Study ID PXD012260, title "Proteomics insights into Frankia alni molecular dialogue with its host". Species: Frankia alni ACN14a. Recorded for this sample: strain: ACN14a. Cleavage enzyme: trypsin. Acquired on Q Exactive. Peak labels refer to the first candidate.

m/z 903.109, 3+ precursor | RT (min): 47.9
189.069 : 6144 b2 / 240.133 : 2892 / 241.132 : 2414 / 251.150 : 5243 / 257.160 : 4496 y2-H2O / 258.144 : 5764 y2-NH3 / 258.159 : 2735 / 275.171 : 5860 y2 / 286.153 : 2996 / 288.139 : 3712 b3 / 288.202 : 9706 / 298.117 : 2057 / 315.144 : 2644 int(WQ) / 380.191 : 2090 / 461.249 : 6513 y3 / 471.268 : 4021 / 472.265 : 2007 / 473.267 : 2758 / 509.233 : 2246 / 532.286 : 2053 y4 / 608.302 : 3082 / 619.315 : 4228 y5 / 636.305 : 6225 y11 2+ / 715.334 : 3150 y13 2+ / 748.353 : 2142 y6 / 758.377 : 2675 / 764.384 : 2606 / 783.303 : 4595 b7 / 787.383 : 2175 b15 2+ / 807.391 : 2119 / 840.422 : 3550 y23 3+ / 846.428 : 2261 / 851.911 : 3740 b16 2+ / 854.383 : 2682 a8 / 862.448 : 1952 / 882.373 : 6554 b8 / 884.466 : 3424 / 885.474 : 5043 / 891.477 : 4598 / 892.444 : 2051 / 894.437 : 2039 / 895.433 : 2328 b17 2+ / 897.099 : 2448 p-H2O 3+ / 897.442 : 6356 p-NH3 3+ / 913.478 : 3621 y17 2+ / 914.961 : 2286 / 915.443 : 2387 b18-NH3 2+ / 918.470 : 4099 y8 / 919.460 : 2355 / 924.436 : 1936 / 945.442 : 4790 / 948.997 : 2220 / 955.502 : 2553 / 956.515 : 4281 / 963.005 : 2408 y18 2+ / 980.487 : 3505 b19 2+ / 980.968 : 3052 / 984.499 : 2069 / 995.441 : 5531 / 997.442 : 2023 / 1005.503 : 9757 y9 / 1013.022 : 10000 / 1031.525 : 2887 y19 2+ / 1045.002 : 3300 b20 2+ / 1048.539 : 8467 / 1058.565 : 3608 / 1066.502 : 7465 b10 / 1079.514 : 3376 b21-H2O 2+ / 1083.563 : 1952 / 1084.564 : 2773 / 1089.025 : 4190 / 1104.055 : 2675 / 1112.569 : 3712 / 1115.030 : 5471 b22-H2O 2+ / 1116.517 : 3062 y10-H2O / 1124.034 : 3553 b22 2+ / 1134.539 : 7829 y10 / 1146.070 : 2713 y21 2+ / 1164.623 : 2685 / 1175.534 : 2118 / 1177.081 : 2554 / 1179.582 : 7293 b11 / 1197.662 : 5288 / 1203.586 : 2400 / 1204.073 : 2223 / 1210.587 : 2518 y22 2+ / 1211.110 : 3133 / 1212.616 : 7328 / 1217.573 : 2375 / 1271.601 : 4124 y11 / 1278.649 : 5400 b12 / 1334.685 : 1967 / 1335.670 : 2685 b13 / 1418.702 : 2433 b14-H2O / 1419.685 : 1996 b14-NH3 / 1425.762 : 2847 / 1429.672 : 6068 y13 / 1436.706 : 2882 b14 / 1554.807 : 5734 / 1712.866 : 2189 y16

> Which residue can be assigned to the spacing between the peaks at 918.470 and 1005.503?
Gap of 87.033 observed, consistent with residue mass 87.032 for serine (S).

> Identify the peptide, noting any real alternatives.
GMVENDHVIALVGTHESGLESAWQK
P(correct): 99%
Alternatives: nothing close